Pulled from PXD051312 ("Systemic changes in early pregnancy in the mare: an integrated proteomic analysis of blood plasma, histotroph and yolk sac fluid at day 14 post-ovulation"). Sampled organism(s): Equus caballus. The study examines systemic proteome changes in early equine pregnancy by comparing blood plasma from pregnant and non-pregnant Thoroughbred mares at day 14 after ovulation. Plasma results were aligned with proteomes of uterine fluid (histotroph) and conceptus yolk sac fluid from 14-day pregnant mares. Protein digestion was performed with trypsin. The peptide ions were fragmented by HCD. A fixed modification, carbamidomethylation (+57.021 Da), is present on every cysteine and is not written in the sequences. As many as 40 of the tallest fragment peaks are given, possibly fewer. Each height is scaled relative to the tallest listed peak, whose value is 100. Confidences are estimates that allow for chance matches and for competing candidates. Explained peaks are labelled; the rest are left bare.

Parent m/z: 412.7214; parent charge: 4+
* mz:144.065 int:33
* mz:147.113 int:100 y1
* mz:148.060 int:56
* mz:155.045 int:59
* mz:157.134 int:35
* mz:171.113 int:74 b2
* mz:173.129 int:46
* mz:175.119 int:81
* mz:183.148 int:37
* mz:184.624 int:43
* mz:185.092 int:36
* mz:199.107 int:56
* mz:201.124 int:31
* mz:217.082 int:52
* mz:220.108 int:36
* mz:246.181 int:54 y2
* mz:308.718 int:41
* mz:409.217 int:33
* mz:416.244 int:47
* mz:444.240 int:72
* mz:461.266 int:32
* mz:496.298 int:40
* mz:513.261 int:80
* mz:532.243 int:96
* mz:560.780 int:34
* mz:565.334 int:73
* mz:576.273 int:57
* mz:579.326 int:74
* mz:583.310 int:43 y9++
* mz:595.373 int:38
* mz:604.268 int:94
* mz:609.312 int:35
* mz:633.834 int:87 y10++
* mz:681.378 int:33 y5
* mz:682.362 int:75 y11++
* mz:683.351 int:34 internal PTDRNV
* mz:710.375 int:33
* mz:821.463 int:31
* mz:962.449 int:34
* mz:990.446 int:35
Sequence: LGNPTDRNVCFKVK
Posterior probability: 0.99
PTMs: only the fixed ones
Theoretical neutral mass: 1646.8563 Da
Explained intensity: 24%
Backbone bonds with an ion: 7 of 13
Protein: VAMP associated protein B and C (VAPB, F7BJR6)
Residues: 32-45
Order not fixed by the main ion series: L1-G2, D6-V9, C10-K12